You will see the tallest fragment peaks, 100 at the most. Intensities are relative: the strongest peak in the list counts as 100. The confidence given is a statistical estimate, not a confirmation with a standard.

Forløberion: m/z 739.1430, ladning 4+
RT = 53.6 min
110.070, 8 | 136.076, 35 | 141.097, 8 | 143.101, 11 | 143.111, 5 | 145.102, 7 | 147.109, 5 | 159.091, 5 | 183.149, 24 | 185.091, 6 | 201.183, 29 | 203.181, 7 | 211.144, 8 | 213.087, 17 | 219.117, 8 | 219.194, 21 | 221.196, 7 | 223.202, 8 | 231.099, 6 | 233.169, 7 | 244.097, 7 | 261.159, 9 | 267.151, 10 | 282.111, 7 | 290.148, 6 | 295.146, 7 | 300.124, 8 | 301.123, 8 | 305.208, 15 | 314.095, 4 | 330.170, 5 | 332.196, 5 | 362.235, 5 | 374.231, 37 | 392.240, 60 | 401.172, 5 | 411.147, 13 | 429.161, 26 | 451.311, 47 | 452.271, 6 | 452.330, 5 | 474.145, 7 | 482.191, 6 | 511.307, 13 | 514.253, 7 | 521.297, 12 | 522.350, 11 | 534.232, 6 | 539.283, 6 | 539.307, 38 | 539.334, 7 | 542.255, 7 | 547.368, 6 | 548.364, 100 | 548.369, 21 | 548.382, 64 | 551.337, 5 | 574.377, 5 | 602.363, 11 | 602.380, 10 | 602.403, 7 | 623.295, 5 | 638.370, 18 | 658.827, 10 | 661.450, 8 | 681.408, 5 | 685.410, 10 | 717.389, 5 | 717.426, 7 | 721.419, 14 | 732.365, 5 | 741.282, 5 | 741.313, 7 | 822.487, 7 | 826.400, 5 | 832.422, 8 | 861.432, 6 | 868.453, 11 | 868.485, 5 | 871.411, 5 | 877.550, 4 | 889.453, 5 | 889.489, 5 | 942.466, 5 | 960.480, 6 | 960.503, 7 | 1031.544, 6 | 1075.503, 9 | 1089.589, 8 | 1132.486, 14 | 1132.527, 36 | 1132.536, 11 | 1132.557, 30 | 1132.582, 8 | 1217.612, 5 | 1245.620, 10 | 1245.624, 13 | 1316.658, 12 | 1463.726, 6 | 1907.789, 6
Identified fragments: 451.311 (y1), 548.369 (y2), 661.450 (y3), 392.240 (b1), 832.422 (b5), 889.453 (b6), 960.503 (b7), 1075.503 (b8), 1132.536 (b9), 1245.624 (b10), 1316.658 (b11), 1463.726 (b12), 942.466 (b7-H2O)
Top candidate: [+304.2054]-SPN[+0.9840]DIGADGIAFFIAAPDSQIPK[+304.2054]
Reliability: fairly confident, 95%
PTMs: an iTRAQ 8-plex tag on the N-terminus, deamidation on N3 and an iTRAQ 8-plex tag on K23
Mass error: -9.0 ppm
Bonds covered: 12 of 22
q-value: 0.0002
Species: Arachis hypogaea
Stretches of unproven order: P2-I5, F13-Q20

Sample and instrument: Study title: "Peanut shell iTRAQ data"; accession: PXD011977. The material is from Arachis hypogaea. Experimental condition: run type: fraction series; material: shell; extract: high-pH reversed-phase peptide fraction; itraq channels: mixed treatment conditions. Digestion was done with trypsin. Instrument used: TripleTOF 5600.